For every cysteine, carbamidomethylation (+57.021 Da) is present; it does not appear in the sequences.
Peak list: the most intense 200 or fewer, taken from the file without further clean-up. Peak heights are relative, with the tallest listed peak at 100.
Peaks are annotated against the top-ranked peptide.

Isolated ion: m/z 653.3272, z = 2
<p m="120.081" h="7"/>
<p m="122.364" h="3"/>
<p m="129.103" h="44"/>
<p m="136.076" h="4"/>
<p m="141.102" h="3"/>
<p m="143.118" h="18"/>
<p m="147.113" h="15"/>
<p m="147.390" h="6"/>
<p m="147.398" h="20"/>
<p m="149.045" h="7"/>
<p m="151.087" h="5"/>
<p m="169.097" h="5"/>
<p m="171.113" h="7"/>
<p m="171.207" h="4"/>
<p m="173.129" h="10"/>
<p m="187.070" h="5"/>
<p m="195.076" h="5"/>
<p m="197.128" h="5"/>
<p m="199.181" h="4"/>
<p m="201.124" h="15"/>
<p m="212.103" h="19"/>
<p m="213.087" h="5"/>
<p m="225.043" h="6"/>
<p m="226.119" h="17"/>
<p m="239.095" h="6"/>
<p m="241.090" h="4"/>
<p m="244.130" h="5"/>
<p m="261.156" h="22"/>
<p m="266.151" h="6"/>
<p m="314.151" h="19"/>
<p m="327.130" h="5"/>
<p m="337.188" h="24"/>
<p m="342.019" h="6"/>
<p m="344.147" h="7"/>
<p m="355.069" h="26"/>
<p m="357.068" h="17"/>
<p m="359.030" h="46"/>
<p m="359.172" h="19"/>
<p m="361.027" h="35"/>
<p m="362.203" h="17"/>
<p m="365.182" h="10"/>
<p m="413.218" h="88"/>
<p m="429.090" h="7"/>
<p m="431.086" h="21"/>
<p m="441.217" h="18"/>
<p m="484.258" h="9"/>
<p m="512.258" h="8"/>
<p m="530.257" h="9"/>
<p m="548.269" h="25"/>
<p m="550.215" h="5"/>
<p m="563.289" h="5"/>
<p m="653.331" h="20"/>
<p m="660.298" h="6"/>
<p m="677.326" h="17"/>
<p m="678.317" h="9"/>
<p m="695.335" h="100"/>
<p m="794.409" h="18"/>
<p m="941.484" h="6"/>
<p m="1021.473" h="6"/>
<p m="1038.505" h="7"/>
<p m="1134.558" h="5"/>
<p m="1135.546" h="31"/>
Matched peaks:
  147.113 y1 +K
  261.156 y2 +N
  362.203 y3 +T
  548.269 y5 +GE
  695.335 y6 +F
  794.409 y7 +V
  941.484 y8 +F
  1038.505 y9 +N[-17.0265]
  1135.546 y10 +P
  171.113 b2 +VA
  365.182 b4 +PN[-17.0265]
  512.258 b5 +F
  129.103 y1-18
  244.130 y2-17
  530.257 y5-18
  677.326 y6-18
  678.317 y6-17
  1021.473 y9-17
  143.118 a2
  337.188 a4
  484.258 a5
  653.331 parent^2
  441.217 int. PN[-17.0265]FV
  120.081 imm. F
Possible sequences:
* VAPN[-17.0265]FVFGETNK 75%
Precursor neutral mass: 1304.640 Da

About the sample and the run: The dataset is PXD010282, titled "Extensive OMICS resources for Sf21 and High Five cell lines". The study's record names Spodoptera frugiperda and Trichoplusia ni. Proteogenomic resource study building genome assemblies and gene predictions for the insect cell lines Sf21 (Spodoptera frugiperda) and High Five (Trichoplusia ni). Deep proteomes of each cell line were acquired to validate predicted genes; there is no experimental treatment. Sample conditions: strain: High Five; material: cells; extract: tryptic peptides, high pH reversed-phase prefractionated; method: MaxQuant Andromeda peak list, HCD FTMS. The peptides result from digestion with trypsin. Fragment m/z values are singly charged equivalents where a charge could be assigned, and as recorded otherwise.